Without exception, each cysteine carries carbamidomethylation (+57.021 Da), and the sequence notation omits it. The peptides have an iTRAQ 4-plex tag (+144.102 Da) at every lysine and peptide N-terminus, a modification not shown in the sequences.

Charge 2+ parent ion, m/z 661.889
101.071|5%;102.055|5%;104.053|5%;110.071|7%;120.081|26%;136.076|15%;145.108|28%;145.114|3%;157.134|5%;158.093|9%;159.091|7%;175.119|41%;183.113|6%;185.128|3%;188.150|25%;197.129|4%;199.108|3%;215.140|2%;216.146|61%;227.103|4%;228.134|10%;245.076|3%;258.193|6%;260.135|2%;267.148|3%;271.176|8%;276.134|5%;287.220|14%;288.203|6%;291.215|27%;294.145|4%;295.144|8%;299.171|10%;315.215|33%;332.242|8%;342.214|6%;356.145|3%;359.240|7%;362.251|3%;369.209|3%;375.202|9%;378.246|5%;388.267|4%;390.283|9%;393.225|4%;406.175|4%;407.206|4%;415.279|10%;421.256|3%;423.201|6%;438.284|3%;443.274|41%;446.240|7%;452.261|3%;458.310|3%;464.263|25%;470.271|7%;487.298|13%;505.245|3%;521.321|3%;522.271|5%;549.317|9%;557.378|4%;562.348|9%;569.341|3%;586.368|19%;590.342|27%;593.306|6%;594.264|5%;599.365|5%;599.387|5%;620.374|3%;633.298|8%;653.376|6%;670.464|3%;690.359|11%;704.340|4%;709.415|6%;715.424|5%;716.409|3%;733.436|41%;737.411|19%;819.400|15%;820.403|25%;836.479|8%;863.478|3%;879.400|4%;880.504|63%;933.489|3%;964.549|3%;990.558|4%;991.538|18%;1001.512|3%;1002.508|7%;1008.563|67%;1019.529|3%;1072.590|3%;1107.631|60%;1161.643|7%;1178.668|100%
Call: AVQFFVQALR
Confidence in the match: near certain, 99%
Mods: only the fixed ones; Explained intensity: 63%; Bonds covered: 9 of 9; Source protein: DnaJ homolog subfamily C member 7 (Dnajc7, Q9QYI3); Protein positions: 229-238; Residues the ladder does not order: none
Peak labels:
mz,ion
101.071,Q immonium
120.081,F immonium
145.108,cleaved tag
157.134,int(AL-CO)
158.093,y1-NH3
175.119,y1
185.128,int(AL)
188.150,a1
216.146,b1
228.134,int(VQ)
267.148,int(FF-CO)
271.176,y2-NH3
276.134,int(QF)
287.220,a2
288.203,y2
295.144,int(FF)
299.171,int(VQA)
315.215,b2
342.214,y3-NH3
359.240,y3
375.202,int(VQF)
415.279,a3
423.201,int(QFF)
443.274,b3
446.240,int(FVQA)
470.271,y4-NH3
487.298,y4
522.271,int(VQFF)
562.348,a4
569.341,y5-NH3
586.368,y5
590.342,b4
653.376,p-NH3^2
709.415,a5
716.409,y6-NH3
733.436,y6
737.411,b5
836.479,b6
863.478,y7-NH3
880.504,y7
991.538,y8-NH3
1008.563,y8
1107.631,y9

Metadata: The sample was prepared from Mus musculus. Sample conditions: material: sperm; itraq mix: Cmtm4 knockout and wild type. The proteins underwent trypsin digestion. Instrument = Q Exactive.